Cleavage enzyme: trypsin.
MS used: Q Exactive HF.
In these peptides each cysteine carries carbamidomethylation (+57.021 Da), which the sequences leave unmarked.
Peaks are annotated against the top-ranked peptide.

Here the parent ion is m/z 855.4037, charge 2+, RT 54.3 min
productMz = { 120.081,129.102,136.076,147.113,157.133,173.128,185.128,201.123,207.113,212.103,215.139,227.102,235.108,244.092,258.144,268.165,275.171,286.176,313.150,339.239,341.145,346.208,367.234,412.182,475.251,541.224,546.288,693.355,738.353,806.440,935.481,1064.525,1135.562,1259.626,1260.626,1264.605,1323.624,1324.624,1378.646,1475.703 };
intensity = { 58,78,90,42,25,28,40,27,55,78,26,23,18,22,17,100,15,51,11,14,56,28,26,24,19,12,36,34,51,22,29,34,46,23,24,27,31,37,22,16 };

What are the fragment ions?
  147.113 y1
  275.171 y2
  346.208 y3
  475.251 y4
  546.288 y5
  693.355 y6
  806.440 y7
  935.481 y8
  1064.525 y9
  1135.562 y10
  1264.605 y11
  1378.646 y12
  1475.703 y13
  738.353 y13^2+
  235.108 b2
  129.102 y1-18
  258.144 y2-17
  207.113 a2
  212.103 internal PN
  244.092 internal NE
  341.145 internal PNE
  412.182 internal PNEA
  541.224 internal PNEAE
  120.081 Imm-F
  136.076 Imm-Y

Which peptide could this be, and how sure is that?
- AYPNEAEELFAEAQK	99%

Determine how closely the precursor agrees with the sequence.
Referenced to the computed m/z of 855.4045, the error is -0.9 ppm.

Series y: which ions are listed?
y1, y2, y3, y4, y5, y6, y7, y8, y9, y10, y11, y12 and y13.

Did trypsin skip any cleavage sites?
None present.